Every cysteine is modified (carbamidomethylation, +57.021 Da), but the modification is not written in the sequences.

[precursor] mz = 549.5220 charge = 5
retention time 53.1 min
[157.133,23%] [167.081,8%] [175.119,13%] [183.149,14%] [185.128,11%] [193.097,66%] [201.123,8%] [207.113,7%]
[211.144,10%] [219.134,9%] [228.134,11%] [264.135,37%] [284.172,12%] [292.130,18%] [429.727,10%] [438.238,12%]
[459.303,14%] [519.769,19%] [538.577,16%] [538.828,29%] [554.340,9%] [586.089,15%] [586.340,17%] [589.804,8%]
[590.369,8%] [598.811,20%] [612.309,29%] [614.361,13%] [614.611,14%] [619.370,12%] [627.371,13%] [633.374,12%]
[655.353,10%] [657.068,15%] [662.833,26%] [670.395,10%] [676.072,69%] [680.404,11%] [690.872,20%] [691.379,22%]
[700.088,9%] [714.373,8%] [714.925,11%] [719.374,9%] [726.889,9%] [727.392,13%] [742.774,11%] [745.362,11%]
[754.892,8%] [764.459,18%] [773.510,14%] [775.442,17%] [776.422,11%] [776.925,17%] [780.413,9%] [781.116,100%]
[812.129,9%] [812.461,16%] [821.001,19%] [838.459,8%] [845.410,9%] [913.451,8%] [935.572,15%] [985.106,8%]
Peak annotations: 175.119 y1, 438.238 y8++, 519.769 y9++, 612.309 y11++, 662.833 y12++, 719.374 y13++, 754.892 y14++, 812.129 y23+++, 429.727 y8-NH3++, 812.461 y23+++ isotope
First choice: VPLTSALKAKILALTGQYGTGRDTLR (90%)
PTMs: none
Error: -0.7 ppm
Explained intensity: 14%
Backbone bonds with an ion: 8 of 25
Protein: Calcium-transporting ATPase sarcoplasmic/endoplasmic reticulum type (SERCA, P22700)
Species: Drosophila melanogaster
Neutral mass: 2742.574 Da

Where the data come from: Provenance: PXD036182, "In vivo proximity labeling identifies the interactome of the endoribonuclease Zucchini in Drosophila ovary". Species: Drosophila melanogaster. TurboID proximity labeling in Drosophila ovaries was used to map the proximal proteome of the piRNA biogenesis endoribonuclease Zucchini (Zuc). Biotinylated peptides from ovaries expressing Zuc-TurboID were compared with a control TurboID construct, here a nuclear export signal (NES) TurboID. Conditions of this sample: material: ovary; genotype: transgenic Zucchini-TurboID; treatment: bait: Zucchini-TurboID; extract: streptavidin-enriched biotinylated peptides. The protease used was trypsin. Note that the data were acquired on Orbitrap Eclipse with HCD fragmentation.